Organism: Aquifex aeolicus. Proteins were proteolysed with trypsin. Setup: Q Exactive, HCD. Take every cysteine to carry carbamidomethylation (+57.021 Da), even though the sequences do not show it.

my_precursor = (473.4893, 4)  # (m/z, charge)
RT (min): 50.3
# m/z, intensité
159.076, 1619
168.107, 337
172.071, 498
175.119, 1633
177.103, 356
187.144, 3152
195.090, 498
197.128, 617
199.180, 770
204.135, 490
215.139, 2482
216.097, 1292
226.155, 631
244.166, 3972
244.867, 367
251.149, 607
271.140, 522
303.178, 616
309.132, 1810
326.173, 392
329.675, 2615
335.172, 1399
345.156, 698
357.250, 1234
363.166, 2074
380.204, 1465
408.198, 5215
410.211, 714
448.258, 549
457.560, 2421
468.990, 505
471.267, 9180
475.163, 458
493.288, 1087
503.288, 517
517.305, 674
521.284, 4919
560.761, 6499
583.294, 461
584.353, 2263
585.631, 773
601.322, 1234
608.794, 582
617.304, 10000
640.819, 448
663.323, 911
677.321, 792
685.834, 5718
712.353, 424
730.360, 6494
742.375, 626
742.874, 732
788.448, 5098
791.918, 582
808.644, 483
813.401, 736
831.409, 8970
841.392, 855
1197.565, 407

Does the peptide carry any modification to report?
No, none.

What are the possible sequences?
{"HGNVIHLGERDCSIQR": "99%"}

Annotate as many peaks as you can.
172.071: internal-GN, 175.119: y1, 195.090: b2, 251.149: internal-IH, 271.140: internal-GNV, 303.178: y2, 309.132: b3, 329.675: b6 2+, 380.204: a4, 408.198: b4, 410.211: b11 3+, 457.560: y11 3+, 468.990: prec-H2O 4+, 493.288: a5, 521.284: b5, 560.761: y9 2+, 608.794: y10-NH3 2+, 617.304: y10 2+, 663.323: y5, 677.321: y11-NH3 2+, 685.834: y11 2+, 742.375: y12 2+, 742.874: y12 2+ M+1
Further peaks fit a co-eluting peptide: ITEEDLPK (2+), giving 215.139: b2, 244.166: y2, 357.250: y3, 601.322: y5, 730.360: y6, 831.409: y7